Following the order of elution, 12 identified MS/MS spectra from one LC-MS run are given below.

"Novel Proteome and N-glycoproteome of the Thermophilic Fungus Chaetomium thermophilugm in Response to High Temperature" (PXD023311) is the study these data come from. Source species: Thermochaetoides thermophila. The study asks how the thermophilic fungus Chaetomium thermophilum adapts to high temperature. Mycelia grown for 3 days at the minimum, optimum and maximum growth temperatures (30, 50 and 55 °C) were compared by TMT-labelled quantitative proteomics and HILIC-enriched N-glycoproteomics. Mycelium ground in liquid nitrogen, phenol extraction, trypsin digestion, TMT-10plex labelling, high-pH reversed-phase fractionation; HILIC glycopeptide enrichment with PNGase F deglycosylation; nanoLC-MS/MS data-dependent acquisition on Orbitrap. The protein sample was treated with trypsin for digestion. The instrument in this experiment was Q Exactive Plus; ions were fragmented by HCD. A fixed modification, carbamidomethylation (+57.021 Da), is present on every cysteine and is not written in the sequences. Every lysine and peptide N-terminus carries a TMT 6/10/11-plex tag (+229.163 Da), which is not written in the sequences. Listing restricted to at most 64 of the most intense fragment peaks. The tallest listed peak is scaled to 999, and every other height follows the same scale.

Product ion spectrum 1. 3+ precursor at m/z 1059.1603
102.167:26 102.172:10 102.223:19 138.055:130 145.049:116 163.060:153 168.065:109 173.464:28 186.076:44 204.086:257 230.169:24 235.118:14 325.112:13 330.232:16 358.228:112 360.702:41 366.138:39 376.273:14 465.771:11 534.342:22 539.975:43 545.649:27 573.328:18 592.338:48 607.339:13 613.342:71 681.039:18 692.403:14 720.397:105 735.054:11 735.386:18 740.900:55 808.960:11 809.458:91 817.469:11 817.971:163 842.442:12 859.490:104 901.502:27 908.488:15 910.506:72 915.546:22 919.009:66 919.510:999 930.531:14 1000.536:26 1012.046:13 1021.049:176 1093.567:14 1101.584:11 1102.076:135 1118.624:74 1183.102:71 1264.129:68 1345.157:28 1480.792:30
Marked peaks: y1+ = 376.273, y3+ = 534.342, y7+ = 915.546, b1+ = 358.228, b3+ = 592.338, b4+ = 720.397, b4++ = 360.702, b6+ = 930.531, b6++ = 465.771, b8+ = 1101.584, a1+ = 330.232, a4+ = 692.403, ox HexNAc fragment = 138.055, ox HexNAc-2H2O = 168.065, ox HexNAc-H2O = 186.076, ox HexNAc = 204.086, ox HexHexNAc = 366.138, Y0+++ = 545.649, Y1+++ = 613.342, Y2+++ = 681.039, Y3+++ = 735.054, Y0++ = 817.971, Y1++ = 919.510, Y2++ = 1021.049, Y3++ = 1102.076, Y4++ = 1183.102, Y5++ = 1264.129, internal PH = 235.118, whole tag = 230.169, Y3+++ isotope = 735.386
Matches:
1) QPHQPLGN(HexNAc2Hex7)GTK - highly likely
Molecular formula: C124[13C]8H217N21[15N]2O65; Intensity explained: 72%; Organism: Chaetomium thermophilum

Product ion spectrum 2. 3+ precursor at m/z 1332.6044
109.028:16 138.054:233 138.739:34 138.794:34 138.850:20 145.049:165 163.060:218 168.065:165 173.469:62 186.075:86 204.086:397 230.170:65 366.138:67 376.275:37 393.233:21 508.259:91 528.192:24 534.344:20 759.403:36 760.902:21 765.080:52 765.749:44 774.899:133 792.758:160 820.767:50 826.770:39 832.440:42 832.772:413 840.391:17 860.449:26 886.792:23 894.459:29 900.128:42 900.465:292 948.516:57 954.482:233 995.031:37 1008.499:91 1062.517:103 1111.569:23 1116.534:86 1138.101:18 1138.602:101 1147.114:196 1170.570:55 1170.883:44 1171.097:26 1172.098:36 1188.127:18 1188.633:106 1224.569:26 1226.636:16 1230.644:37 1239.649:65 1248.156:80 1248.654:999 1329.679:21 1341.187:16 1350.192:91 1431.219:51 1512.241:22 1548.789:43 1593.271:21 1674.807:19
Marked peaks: y1+ = 376.275, y3+ = 534.344, b1+ = 393.233, b2+ = 508.259, b6+ = 840.391, b10+ = 1548.789, b10++ = 774.899, ox HexNAc fragment = 138.054, ox HexNAc-2H2O = 168.065, ox HexNAc-H2O = 186.075, ox HexNAc = 204.086, ox HexHexNAc = 366.138, ox Hex2HexNAc = 528.192, Y0+++ = 765.080, Y1+++ = 832.772, Y2+++ = 900.465, Y3+++ = 954.482, Y4+++ = 1008.499, Y5+++ = 1062.517, Y0++ = 1147.114, Y1++ = 1248.654, Y2++ = 1350.192, Y3++ = 1431.219, Y4++ = 1512.241, Y5++ = 1593.271, whole tag = 230.170
Matches:
1) YDSSASSTYKPN(HexNAc2Hex8)GTK - highly likely
Molecular formula: C156[13C]12H270N23[15N]3O83; Intensity explained: 67%; Organism: Chaetomium thermophilum

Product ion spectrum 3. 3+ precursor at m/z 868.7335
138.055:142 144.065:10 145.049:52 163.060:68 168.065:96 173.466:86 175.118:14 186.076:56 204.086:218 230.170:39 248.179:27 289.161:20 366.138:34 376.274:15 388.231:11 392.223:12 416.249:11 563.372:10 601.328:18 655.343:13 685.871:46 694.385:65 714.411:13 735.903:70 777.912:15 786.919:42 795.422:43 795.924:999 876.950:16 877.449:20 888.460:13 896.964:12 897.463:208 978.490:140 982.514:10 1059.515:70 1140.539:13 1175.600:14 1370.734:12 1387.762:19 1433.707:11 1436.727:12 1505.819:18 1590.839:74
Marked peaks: y1+ = 175.118, y3+ = 289.161, y4+ = 388.231, b1+ = 416.249, b3+ = 601.328, b4+ = 714.411, ox HexNAc fragment = 138.055, ox HexNAc fragment = 144.065, ox HexNAc-2H2O = 168.065, ox HexNAc-H2O = 186.076, ox HexNAc = 204.086, ox HexHexNAc = 366.138, Y0++ = 694.385, Y1++ = 795.924, Y2++ = 897.463, Y3++ = 978.490, Y4++ = 1059.515, Y5++ = 1140.539, Y0+ = 1387.762, Y1+ = 1590.839, whole tag = 230.170
Matches:
1) WNALN(HexNAc2Hex5)ATVGGR - highly likely
Molecular formula: C104[13C]4H175N20[15N]O52; Intensity explained: 78%; Organism: Chaetomium thermophilum

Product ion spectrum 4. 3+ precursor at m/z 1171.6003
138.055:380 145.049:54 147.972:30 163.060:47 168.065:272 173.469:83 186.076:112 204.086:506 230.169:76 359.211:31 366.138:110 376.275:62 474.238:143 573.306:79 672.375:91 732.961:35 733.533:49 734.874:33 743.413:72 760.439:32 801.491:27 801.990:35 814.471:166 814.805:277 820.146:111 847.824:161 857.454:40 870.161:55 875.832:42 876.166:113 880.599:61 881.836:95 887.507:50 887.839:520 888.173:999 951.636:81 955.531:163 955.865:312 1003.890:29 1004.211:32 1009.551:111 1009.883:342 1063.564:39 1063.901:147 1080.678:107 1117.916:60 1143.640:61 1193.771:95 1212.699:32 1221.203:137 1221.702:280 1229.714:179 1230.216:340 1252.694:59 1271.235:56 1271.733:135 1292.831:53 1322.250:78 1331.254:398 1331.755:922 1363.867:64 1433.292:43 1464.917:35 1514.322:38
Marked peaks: y1+ = 376.275, y2+ = 733.533, y3+ = 880.599, y4+ = 951.636, y5+ = 1080.678, y6+ = 1193.771, y7+ = 1292.831, y8+ = 1363.867, y9+ = 1464.917, y9++ = 732.961, y10++ = 801.491, b1+ = 359.211, b2+ = 474.238, b3+ = 573.306, b4+ = 672.375, b5+ = 743.413, b6+ = 857.454, ox HexNAc fragment = 138.055, ox HexNAc-2H2O = 168.065, ox HexNAc-H2O = 186.076, ox HexNAc = 204.086, ox HexHexNAc = 366.138, Y0+++ = 820.146, Y1+++ = 887.839, Y2+++ = 955.531, Y3+++ = 1009.551, Y4+++ = 1063.564, Y0++ = 1229.714, Y1++ = 1331.254, whole tag = 230.169, y10++ isotope = 801.990, Y1+++ isotope = 888.173, Y2+++ isotope = 955.865, Y3+++ isotope = 1009.883, Y0++ isotope = 1230.216, Y1++ isotope = 1331.755
Matches:
1) EDVVAN(HexNAc2Hex4)HTAVIEAFKK - highly likely
Molecular formula: C143[13C]12H253N26[15N]3O61; Intensity explained: 74%; Organism: Chaetomium thermophilum

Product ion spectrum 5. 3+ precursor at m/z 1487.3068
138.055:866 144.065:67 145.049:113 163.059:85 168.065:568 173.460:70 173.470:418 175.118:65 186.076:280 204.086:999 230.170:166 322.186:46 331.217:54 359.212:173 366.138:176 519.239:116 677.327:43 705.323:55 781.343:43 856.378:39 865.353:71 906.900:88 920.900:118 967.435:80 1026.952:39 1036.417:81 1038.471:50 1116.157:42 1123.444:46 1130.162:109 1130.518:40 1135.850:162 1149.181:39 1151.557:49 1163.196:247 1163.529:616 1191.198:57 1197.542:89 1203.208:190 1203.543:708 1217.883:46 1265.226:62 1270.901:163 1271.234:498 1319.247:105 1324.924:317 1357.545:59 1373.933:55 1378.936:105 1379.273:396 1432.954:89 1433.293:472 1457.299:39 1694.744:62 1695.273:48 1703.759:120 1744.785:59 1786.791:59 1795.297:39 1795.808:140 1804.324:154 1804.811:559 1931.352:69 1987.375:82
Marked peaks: y1+ = 175.118, y2+ = 322.186, y6+ = 781.343, y8+ = 967.435, y9+ = 1038.471, y10+ = 1151.557, y12++ = 677.327, b1+ = 359.212, b2+ = 519.239, b3+ = 705.323, b4+ = 865.353, b6+ = 1036.417, b7+ = 1123.444, b9+ = 1357.545, b12++ = 856.378, b13++ = 920.900, b12-NH3+ = 1694.744, a1+ = 331.217, ox HexNAc fragment = 138.055, ox HexNAc fragment = 144.065, ox HexNAc-2H2O = 168.065, ox HexNAc-H2O = 186.076, ox HexNAc = 204.086, ox HexHexNAc = 366.138, Y1+++ = 1203.208, Y2+++ = 1270.901, Y3+++ = 1324.924, Y4+++ = 1378.936, Y5+++ = 1432.954, Y1++ = 1804.324, whole tag = 230.170, Y1+++ isotope = 1203.543, Y2+++ isotope = 1271.234, Y4+++ isotope = 1379.273, Y5+++ isotope = 1433.293, Y1++ isotope = 1804.811
Matches:
1) ECWCGNSYAPTREPN(HexNAc2Hex4)TTLASVANCNFR via the M+1 peak - highly likely
Molecular formula: C180[13C]4H285N44[15N]O77S3; Intensity explained: 72%; Organism: Chaetomium thermophilum

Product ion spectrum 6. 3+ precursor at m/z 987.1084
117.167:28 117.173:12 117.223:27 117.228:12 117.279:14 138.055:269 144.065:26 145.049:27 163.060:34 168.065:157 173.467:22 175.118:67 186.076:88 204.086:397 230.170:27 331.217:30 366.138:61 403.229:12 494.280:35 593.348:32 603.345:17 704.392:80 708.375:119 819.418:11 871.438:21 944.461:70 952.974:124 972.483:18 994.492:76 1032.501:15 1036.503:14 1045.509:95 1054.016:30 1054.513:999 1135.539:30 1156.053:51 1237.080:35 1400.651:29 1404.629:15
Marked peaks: y1+ = 175.118, y3+ = 403.229, y5+ = 603.345, y6+ = 704.392, y7+ = 819.418, b1+ = 331.217, b2+ = 494.280, b3+ = 593.348, b4+ = 708.375, b5+ = 871.438, b6+ = 972.483, ox HexNAc fragment = 138.055, ox HexNAc fragment = 144.065, ox HexNAc-2H2O = 168.065, ox HexNAc-H2O = 186.076, ox HexNAc = 204.086, ox HexHexNAc = 366.138, Y0++ = 952.974, Y1++ = 1054.513, Y2++ = 1156.053, Y3++ = 1237.080, whole tag = 230.170
Matches:
1) TYVDYTN(HexNAc2Hex4)DTSLLDR - highly likely
Molecular formula: C120[13C]4H196N21[15N]O60; Intensity explained: 83%; Organism: Chaetomium thermophilum

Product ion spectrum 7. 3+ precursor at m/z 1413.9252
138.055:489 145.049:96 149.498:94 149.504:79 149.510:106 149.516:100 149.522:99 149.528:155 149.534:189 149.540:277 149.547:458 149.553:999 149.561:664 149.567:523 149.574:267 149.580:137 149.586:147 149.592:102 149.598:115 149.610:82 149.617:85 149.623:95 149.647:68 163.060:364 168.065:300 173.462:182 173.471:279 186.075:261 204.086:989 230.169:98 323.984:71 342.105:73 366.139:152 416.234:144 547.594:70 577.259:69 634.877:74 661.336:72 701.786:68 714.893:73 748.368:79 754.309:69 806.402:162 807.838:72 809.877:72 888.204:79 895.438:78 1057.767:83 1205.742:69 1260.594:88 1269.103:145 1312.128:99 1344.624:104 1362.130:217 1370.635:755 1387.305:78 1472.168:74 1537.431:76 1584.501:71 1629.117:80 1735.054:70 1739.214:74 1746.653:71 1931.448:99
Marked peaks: b2+ = 416.234, b5+ = 661.336, b6+ = 748.368, b7+ = 895.438, ox HexNAc fragment = 138.055, ox HexNAc-2H2O = 168.065, ox HexNAc-H2O = 186.075, ox HexNAc = 204.086, ox HexHexNAc = 366.139, Y0++ = 1269.103, Y1++ = 1370.635, Y2++ = 1472.168, whole tag = 230.169
Matches:
1) ADGTSSFFVSDFTEVDNN(HexNAc2Hex8)VTR - highly likely
Molecular formula: C171[13C]4H272N29[15N]O90; Intensity explained: 31%; Organism: Chaetomium thermophilum

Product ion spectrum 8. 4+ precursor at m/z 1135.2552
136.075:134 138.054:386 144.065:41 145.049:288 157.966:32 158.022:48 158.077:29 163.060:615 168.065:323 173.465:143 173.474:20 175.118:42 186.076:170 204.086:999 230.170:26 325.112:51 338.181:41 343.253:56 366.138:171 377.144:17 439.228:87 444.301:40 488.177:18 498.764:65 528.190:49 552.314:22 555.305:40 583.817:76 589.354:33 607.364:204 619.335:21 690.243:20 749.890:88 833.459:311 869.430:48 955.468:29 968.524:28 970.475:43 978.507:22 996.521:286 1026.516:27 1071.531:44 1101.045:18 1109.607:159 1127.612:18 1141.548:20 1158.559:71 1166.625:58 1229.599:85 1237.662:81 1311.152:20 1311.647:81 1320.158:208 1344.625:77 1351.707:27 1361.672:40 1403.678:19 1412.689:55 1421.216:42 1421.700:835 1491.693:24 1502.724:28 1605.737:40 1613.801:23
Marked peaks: y1+ = 175.118, y2+ = 338.181, y3+ = 439.228, y4+ = 552.314, y9+ = 1026.516, y10+ = 1141.548, b1+ = 343.253, b2+ = 444.301, b3+ = 607.364, b5+ = 833.459, b6+ = 996.521, b7+ = 1109.607, b8+ = 1166.625, b9+ = 1237.662, b10+ = 1351.707, b12+ = 1613.801, b3-H2O+ = 589.354, b6-H2O+ = 978.507, a6+ = 968.524, ox HexNAc fragment = 138.054, ox HexNAc fragment = 144.065, ox HexNAc-2H2O = 168.065, ox HexNAc-H2O = 186.076, ox HexNAc = 204.086, ox HexHexNAc = 366.138, ox Hex2HexNAc = 528.190, Y0++ = 1320.158, Y1++ = 1421.700, internal NFD = 377.144, imm. Y = 136.075, whole tag = 230.170
Matches:
1) ITYPEYLGANFDASTTNLTYR plus an N-glycan near 1899 Da; its composition is open - highly likely

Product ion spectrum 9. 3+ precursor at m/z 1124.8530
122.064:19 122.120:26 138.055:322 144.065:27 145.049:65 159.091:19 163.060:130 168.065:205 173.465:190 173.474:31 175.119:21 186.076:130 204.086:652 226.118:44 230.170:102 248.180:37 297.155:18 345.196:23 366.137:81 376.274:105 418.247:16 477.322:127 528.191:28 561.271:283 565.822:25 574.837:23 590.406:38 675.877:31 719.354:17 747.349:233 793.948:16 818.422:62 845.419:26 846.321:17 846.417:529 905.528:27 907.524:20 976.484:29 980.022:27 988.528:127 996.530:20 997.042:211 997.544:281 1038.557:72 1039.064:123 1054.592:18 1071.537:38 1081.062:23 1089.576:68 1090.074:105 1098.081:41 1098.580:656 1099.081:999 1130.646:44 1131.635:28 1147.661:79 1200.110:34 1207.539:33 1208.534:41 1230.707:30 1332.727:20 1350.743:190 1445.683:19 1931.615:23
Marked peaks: y1+ = 376.274, y2+ = 477.322, y3+ = 590.406, y8+ = 1147.661, b1+ = 345.196, b3+ = 561.271, b4+ = 747.349, b5+ = 846.417, b7+ = 1071.537, y6-NH3+ = 905.528, y8-NH3+ = 1130.646, y8-NH3++ = 565.822, a2+ = 418.247, a4+ = 719.354, a5+ = 818.422, ox HexNAc fragment = 138.055, ox HexNAc fragment = 144.065, ox HexNAc-2H2O = 168.065, ox HexNAc-H2O = 186.076, ox HexNAc = 204.086, ox HexHexNAc = 366.137, ox Hex2HexNAc = 528.191, Y0++ = 997.042, Y1++ = 1098.580, Y2++ = 1200.110, internal PQ = 226.118, internal PQA = 297.155, imm. W = 159.091, whole tag = 230.170, Y0++ isotope = 997.544, Y1++ isotope = 1099.081
Matches:
1) DTDWVPQAFN(HexNAc2Hex6)LTK via the M+1 peak - highly likely
Molecular formula: C138[13C]8H229N21[15N]2O66; Intensity explained: 76%; Organism: Chaetomium thermophilum

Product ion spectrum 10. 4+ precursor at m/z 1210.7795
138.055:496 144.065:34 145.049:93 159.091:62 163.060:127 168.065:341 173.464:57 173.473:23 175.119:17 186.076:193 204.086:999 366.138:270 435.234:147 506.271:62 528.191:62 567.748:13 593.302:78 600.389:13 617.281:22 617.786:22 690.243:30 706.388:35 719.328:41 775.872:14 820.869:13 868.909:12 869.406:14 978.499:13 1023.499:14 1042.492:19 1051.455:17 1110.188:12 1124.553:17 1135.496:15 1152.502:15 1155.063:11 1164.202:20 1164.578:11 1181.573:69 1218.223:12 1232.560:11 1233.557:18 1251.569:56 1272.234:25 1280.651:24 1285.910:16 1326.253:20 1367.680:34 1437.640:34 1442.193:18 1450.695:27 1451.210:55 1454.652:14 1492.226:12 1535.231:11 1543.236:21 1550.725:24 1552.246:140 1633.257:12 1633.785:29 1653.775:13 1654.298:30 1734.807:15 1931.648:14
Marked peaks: y1+ = 175.119, y3+ = 435.234, y4+ = 506.271, y5+ = 593.302, y6+ = 706.388, y9+ = 978.499, b4+ = 719.328, ox HexNAc fragment = 138.055, ox HexNAc fragment = 144.065, ox HexNAc-2H2O = 168.065, ox HexNAc-H2O = 186.076, ox HexNAc = 204.086, ox HexHexNAc = 366.138, ox Hex2HexNAc = 528.191, Y1++ = 1450.695, Y2++ = 1552.246, Y3++ = 1633.257, imm. W = 159.091
Matches:
1) NNCTETVWLWSVGTNISAPYR, glycosylated (about 2143 Da of glycan, composition uncertain) - highly likely

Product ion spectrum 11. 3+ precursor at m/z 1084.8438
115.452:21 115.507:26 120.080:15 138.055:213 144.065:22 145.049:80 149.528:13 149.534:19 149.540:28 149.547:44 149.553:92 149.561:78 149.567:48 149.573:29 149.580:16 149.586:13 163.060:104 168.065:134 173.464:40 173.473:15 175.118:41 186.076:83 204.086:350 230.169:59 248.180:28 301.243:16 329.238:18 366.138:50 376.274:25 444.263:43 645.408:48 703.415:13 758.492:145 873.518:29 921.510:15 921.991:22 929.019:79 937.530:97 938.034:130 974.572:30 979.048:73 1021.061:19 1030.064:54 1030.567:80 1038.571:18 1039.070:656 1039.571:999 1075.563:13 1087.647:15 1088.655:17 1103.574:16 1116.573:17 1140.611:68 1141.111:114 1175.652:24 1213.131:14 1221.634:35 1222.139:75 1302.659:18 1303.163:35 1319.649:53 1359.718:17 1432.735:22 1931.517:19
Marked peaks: y1+ = 175.118, y5+ = 645.408, y6+ = 758.492, y7+ = 873.518, y8+ = 974.572, y9+ = 1087.647, b1+ = 329.238, b2+ = 444.263, b8+ = 1116.573, a1+ = 301.243, ox HexNAc fragment = 138.055, ox HexNAc fragment = 144.065, ox HexNAc-2H2O = 168.065, ox HexNAc-H2O = 186.076, ox HexNAc = 204.086, ox HexHexNAc = 366.138, Y0++ = 937.530, Y1++ = 1039.070, Y2++ = 1140.611, Y3++ = 1221.634, Y4++ = 1302.659, imm. F = 120.080, whole tag = 230.169, Y0++ isotope = 938.034, Y1++ isotope = 1039.571, y9+ isotope = 1088.655, Y2++ isotope = 1141.111, Y3++ isotope = 1222.139, Y4++ isotope = 1303.163
Matches:
1) VDN(HexNAc2Hex6)QTLTDIPLFLR - highly likely
Molecular formula: C134[13C]4H227N22[15N]O65; Intensity explained: 74%; Organism: Chaetomium thermophilum

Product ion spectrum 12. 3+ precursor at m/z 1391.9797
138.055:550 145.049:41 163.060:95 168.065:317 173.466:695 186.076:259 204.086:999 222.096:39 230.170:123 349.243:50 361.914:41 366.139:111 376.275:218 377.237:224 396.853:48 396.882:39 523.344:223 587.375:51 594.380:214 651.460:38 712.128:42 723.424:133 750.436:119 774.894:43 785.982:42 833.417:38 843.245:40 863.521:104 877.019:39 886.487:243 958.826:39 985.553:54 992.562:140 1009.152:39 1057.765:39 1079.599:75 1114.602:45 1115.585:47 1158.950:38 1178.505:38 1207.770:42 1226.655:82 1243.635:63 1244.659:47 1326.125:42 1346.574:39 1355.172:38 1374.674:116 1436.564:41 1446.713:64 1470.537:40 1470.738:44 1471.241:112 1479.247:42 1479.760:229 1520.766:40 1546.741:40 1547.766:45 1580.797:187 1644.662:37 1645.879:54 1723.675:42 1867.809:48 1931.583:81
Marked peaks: y1+ = 376.275, y2+ = 523.344, y3+ = 594.380, y4+ = 723.424, y5+ = 886.487, y6+ = 985.553, y7+ = 1114.602, y8+ = 1243.635, y9+ = 1374.674, b1+ = 377.237, b3+ = 587.375, b4+ = 750.436, b5+ = 863.521, b6+ = 992.562, b7+ = 1079.599, b8+ = 1226.655, a1+ = 349.243, ox HexNAc fragment = 138.055, ox HexNAc-2H2O = 168.065, ox HexNAc-H2O = 186.076, ox HexNAc = 204.086, ox HexHexNAc = 366.139, Y0++ = 1479.247, Y1++ = 1580.797, whole tag = 230.170
Matches:
1) FPLYLESFN(HexNAc2Hex5)ATAMEEVYEAFK - highly likely
Molecular formula: C180[13C]8H283N27[15N]2O74S; Intensity explained: 64%; Organism: Chaetomium thermophilum